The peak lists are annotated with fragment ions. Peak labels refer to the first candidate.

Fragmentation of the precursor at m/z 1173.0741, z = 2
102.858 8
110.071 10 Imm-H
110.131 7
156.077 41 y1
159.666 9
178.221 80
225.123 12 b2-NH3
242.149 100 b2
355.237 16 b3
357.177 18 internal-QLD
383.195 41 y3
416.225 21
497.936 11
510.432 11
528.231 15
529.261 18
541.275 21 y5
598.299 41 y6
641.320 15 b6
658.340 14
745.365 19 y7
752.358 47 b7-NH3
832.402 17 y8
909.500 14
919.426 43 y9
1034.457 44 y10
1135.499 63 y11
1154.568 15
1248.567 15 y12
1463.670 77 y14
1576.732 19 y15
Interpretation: LQLDGNQITNLTDSSFGGTNLH (99%)
Modifications: none
Calculated monoisotopic mass: 2344.1295 Da
Share of listed intensity explained: 75%
Bonds covered: 15 of 21
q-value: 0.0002
Measured neutral mass: 2344.134 Da
Termini: one end was not made by the enzyme
Order taken from the database: L1-Q2, D4-N6, T9-N10, G18-T19, N20-L21

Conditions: The sample: run type: standard; material: synthetic tryptic peptide pool. The instrument in this experiment was Orbitrap Fusion ETD; ions were fragmented by HCD. Material: synthetic peptides.